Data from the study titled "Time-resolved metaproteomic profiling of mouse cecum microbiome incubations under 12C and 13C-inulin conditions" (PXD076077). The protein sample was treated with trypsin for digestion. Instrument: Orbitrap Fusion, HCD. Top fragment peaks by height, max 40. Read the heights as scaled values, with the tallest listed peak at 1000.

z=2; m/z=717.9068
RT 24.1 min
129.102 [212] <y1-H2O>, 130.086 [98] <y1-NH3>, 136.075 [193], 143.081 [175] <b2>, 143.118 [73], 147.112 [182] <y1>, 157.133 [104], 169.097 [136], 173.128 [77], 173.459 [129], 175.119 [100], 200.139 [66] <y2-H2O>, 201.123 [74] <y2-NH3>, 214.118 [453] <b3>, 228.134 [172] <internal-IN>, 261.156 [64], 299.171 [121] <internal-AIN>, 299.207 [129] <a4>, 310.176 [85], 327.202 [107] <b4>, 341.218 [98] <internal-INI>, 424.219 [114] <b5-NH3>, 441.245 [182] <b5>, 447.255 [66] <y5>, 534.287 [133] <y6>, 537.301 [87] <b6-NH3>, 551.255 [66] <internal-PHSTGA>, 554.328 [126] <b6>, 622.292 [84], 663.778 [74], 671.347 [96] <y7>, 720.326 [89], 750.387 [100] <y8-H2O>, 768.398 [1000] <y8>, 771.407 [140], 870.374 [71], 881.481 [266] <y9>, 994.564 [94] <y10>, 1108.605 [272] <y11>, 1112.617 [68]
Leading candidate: AAAINIIPHSTGAAK (confidence 99%)
Calculated mass: 1433.7991 Da
Observed mass: 1433.799 Da